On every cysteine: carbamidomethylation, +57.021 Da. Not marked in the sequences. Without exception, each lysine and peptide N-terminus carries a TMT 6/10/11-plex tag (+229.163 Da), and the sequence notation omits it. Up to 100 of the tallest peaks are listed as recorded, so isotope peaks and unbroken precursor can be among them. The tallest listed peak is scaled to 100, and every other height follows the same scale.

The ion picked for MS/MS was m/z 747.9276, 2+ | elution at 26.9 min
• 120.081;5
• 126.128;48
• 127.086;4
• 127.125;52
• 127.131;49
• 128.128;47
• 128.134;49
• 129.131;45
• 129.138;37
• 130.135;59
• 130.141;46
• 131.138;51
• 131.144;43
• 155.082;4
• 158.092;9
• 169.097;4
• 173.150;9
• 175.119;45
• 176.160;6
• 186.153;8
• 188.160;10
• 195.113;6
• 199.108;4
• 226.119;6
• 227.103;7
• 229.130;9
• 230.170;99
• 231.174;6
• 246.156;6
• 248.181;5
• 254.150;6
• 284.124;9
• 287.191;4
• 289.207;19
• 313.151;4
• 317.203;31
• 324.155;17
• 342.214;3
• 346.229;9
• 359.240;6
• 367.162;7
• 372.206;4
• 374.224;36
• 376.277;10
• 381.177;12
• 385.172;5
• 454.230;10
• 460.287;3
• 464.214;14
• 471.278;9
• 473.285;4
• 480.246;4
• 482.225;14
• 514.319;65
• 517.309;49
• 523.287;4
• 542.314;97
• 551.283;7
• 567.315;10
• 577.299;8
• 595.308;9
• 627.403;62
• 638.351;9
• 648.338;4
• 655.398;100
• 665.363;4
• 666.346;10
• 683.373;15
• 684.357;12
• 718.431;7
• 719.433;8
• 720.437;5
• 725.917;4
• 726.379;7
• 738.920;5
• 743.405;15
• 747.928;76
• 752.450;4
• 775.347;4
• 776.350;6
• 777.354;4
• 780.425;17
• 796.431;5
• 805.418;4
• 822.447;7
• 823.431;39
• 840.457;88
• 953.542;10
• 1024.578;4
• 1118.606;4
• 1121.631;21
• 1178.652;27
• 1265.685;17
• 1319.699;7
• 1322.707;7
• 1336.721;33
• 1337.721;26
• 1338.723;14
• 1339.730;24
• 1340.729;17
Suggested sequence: SGPALPPEGTLAR (high)
Theoretical neutral mass: 1493.8405 Da
Error: +0.1 ppm
Bonds covered: 11 of 12
Source protein: Catenin delta 2 (Ctnnd2, F1M787)
Position in protein: 516-528
Species: Rattus norvegicus
Residues the ladder does not order: P7-E8
What each peak is:
655.398,b(5)
230.170,tag ion
542.314,b(4)
840.457,y(8)
747.928,precursor 2+
514.319,a(4)
627.403,a(5)
130.135,reporter
127.125,reporter
131.138,reporter
127.131,reporter
128.134,reporter
517.309,y(5)
126.128,reporter
128.128,reporter
130.141,reporter
175.119,y(1)
129.131,reporter
131.144,reporter
823.431,y(8)-NH3
129.138,reporter
374.224,b(2)
317.203,b(1)
1178.652,y(12)
1121.631,y(11)
289.207,a(1)
324.155,internal PPE
743.405,y(7)
482.225,internal PPEGT
381.177,internal PPEG
953.542,y(9)
158.092,y(1)-NH3
229.130,y(2)-NH3
471.278,b(3)
346.229,a(2)
284.124,internal PEG
595.308,internal PPEGTL
726.379,y(7)-NH3
822.447,y(8)-H2O
227.103,internal PE
246.156,y(2)
195.113,internal PP
231.174,tag ion iso1
226.119,internal GPA
359.240,y(3)
738.920,precursor-H2O 2+
385.172,internal PEGT
372.206,y(7) 2+
199.108,internal PE-CO
1024.578,y(10)
752.450,b(6)
127.086,internal GP-CO
1118.606,b(10)-H2O
155.082,internal GP
169.097,internal PA
460.287,y(4)
342.214,y(3)-NH3

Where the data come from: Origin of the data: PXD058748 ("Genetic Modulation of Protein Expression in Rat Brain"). Sample origin: Rattus norvegicus. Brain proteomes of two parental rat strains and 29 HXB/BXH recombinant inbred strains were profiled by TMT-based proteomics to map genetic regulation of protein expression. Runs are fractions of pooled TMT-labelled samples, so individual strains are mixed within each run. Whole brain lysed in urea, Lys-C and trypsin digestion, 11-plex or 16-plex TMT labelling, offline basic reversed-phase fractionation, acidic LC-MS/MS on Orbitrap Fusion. Recorded for this sample: material: whole brain. Peptides were generated by digestion with trypsin. The peptide ions were fragmented by HCD; the mass spectrometer was Orbitrap Fusion.